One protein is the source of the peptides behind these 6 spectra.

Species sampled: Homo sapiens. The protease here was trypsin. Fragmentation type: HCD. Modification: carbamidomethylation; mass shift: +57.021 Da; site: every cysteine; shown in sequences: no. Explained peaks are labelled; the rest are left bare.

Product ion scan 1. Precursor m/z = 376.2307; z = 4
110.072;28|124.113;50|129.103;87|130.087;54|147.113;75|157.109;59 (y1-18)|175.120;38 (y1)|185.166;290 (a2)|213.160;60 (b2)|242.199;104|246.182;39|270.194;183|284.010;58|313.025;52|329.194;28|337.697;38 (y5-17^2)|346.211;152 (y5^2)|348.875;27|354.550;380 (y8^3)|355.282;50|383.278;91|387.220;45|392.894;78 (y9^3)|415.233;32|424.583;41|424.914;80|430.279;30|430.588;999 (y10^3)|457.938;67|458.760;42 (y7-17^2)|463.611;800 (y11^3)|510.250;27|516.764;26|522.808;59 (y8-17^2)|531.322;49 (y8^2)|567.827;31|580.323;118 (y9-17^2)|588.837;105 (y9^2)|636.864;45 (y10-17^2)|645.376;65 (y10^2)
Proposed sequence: IVLDKLERRGFR, very strong

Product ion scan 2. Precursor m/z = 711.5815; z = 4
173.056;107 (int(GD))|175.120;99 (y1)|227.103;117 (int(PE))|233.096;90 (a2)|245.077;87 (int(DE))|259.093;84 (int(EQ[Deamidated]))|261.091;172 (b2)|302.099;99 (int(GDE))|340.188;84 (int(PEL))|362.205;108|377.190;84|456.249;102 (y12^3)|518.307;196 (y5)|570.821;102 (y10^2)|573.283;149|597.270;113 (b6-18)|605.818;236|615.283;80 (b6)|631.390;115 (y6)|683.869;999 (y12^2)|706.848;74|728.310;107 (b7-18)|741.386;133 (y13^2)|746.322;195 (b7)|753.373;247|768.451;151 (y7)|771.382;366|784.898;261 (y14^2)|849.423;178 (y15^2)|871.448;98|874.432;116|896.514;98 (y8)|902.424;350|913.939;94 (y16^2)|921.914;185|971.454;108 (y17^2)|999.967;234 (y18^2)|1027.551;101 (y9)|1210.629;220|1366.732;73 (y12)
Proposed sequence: MEVGPTMVGDEQ[Deamidated]SDPELMQHLGASKR, very strong

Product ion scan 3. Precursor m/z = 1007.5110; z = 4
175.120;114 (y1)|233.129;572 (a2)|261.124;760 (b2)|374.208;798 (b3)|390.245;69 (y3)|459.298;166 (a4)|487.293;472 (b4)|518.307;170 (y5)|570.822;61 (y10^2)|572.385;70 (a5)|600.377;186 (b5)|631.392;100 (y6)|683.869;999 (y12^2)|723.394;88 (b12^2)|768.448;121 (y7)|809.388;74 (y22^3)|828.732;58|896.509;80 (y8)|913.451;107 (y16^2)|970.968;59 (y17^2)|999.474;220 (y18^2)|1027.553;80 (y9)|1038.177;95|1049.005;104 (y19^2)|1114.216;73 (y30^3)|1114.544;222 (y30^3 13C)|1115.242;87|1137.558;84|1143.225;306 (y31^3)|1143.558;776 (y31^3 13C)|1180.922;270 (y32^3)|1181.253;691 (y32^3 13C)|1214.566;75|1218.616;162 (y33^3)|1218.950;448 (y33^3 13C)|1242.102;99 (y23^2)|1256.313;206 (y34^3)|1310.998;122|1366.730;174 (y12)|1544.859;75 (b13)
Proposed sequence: PYLLISTQIRMEVGPTMVGDEQSDPELMQHLGASKR, very strong

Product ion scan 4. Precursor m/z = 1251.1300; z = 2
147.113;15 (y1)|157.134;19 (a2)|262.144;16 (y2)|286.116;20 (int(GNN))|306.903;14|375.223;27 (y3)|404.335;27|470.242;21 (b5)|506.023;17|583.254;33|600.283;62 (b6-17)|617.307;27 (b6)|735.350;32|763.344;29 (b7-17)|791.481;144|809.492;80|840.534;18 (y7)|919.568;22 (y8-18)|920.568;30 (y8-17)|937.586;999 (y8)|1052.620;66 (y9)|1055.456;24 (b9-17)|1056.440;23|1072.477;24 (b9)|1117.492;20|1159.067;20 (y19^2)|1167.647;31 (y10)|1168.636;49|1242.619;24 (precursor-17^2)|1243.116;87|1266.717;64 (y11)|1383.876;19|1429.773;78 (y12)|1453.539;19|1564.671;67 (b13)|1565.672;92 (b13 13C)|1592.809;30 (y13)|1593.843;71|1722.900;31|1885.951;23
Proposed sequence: ALGNNFYEYYVDDPPRIVLDK, very strong

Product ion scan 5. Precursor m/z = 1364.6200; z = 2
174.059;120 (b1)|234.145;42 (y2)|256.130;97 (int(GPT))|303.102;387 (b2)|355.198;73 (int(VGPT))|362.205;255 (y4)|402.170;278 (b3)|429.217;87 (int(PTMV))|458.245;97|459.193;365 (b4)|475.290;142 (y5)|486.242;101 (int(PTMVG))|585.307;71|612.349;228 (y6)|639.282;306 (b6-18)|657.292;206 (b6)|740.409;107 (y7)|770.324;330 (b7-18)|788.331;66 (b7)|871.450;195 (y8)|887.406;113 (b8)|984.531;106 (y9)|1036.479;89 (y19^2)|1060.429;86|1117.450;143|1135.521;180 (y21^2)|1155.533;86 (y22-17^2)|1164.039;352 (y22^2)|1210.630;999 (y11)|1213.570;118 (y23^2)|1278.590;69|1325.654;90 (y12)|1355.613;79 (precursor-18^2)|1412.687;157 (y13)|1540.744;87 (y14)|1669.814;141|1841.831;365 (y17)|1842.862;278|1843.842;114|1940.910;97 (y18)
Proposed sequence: [Acetyl]-MEVGPTMVGDEQSDPELMQHLGASK, very strong

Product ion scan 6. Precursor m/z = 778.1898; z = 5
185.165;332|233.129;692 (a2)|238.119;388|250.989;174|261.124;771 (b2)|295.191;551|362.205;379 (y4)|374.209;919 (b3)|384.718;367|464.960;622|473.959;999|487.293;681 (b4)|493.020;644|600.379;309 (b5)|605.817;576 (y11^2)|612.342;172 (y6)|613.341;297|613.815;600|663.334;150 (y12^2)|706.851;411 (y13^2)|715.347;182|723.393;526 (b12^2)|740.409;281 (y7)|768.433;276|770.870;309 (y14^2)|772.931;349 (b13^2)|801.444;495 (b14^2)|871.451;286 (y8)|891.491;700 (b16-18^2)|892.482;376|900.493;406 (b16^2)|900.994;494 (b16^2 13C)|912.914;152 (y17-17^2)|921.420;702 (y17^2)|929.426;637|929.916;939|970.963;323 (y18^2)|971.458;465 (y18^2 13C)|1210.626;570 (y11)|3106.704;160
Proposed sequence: PYLLISTQIRMEVGPTM[Oxidation]VGDEQSDPELMQHLGASK, very strong

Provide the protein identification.
GTP cyclohydrolase 1 feedback regulatory protein (GCHFR, P30047).

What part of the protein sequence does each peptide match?
PYLLISTQIRMEVGPTMVGDEQSDPELMQHLGASK (2-36), PYLLISTQIRMEVGPTMVGDEQSDPELMQHLGASKR (2-37), MEVGPTMVGDEQSDPELMQHLGASK (12-36), MEVGPTMVGDEQSDPELMQHLGASKR (12-37), ALGNNFYEYYVDDPPRIVLDK (39-59), IVLDKLERRGFR (55-66).

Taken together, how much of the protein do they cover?
Covered: 64 of 84 residues = 76%.